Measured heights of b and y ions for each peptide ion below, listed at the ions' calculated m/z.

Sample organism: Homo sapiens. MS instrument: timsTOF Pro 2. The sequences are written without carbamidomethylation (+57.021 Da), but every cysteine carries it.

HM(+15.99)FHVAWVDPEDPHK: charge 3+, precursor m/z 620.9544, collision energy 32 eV
285.102: 69.7 = b2
361.677: 92.9 = y6++
370.171: 95.0 = b6++
381.224: 100.0 = y3
463.211: 78.8 = b7++
496.251: 47.0 = y4
512.745: 81.3 = b8++
569.229: 73.7 = b4
570.258: 62.1 = b9++
597.283: 62.6 = y10++
618.785: 52.5 = b10++
625.294: 45.5 = y5
668.297: 58.6 = b5
722.347: 64.6 = y6
739.334: 39.9 = b6
740.819: 61.6 = b12++
837.374: 48.0 = y7
862.398: 81.8 = y14++
925.414: 78.3 = b7
936.442: 31.3 = y8
1024.482: 48.5 = b8
1122.521: 39.9 = y9
1139.509: 16.7 = b9
1193.559: 36.4 = y10

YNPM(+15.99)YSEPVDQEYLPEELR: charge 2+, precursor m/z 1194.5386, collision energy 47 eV
375.166: 62.3 = b3
417.246: 67.6 = y3
522.202: 25.5 = b4
643.341: 100.0 = y5
685.265: 34.3 = b5
756.425: 53.4 = y6
901.340: 70.6 = b7
1048.531: 4.9 = y8
1390.685: 79.9 = y11

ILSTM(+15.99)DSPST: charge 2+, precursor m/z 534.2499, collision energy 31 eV
227.175: 80.7 = b2
304.150: 43.7 = y3
415.255: 51.3 = b4
562.291: 55.9 = b5
677.317: 57.6 = b6
754.292: 42.4 = y7
764.349: 100.0 = b7
841.324: 42.8 = y8
948.434: 37.0 = b9
954.408: 46.6 = y9

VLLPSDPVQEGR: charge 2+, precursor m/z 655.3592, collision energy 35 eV
213.160: 22.3 = b2
361.183: 12.4 = y3
489.242: 20.5 = y4
510.329: 1.4 = b5
588.310: 21.9 = y5
625.356: 21.2 = b6
685.363: 100.0 = y6
800.390: 17.6 = y7
887.422: 14.9 = y8
984.474: 49.9 = y9
1078.578: 13.7 = b10
1097.559: 12.0 = y10
1210.643: 10.4 = y11

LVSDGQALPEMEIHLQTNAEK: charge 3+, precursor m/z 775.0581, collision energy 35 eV
415.219: 28.8 = b4
472.240: 28.3 = b5
600.299: 31.8 = b6
657.330: 30.5 = y11++
671.336: 23.4 = b7
690.342: 15.4 = y6
770.377: 100.0 = y13++
803.426: 32.1 = y7
826.919: 35.6 = y14++
862.438: 28.3 = y15++
1056.007: 48.5 = y19++
1105.542: 33.2 = y20++
1270.598: 20.5 = b12

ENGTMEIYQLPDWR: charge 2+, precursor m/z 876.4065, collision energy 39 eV
244.093: 60.0 = b2
361.198: 47.4 = y2
402.162: 39.3 = b4
533.202: 44.9 = b5
573.278: 100.0 = y4
662.245: 87.7 = b6
686.362: 62.1 = y5
775.329: 92.6 = b7
814.421: 68.4 = y6
977.484: 15.1 = y7
1066.451: 51.6 = b9
1090.568: 20.7 = y8
1179.535: 30.2 = b10
1219.611: 37.5 = y9
1350.651: 27.0 = y10
1391.615: 32.6 = b12

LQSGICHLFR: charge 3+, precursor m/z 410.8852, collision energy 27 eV
322.187: 30.2 = y2
329.182: 54.3 = b3
366.684: 39.8 = y5++
423.226: 35.4 = y6++
435.271: 51.8 = y3
451.737: 86.4 = y7++
455.234: 38.6 = b8++
495.253: 37.2 = y8++
572.330: 83.2 = y4
732.361: 100.0 = y5
845.445: 15.0 = y6
902.466: 26.0 = y7
989.499: 10.1 = y8

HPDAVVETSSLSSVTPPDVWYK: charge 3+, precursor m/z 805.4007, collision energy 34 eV
421.183: 35.9 = b4
425.209: 53.0 = b8++
452.732: 80.5 = y7++
468.725: 61.3 = b9++
496.255: 43.9 = y3
503.256: 75.2 = y8++
568.783: 34.5 = b11++
595.324: 39.4 = y4
612.299: 100.0 = b12++
619.320: 48.8 = b6
655.815: 49.8 = b13++
696.364: 38.0 = y12++
748.362: 62.4 = b7
755.873: 30.0 = b15++
807.404: 24.4 = y6
849.410: 27.5 = b8
904.456: 55.8 = y7
936.442: 27.5 = b9
1005.504: 60.6 = y8
1023.474: 33.8 = b10
1053.013: 40.1 = b20++
1104.572: 35.5 = y9
1191.604: 34.8 = y10
1278.636: 41.1 = y11
1310.622: 27.9 = b13
1409.691: 41.8 = b14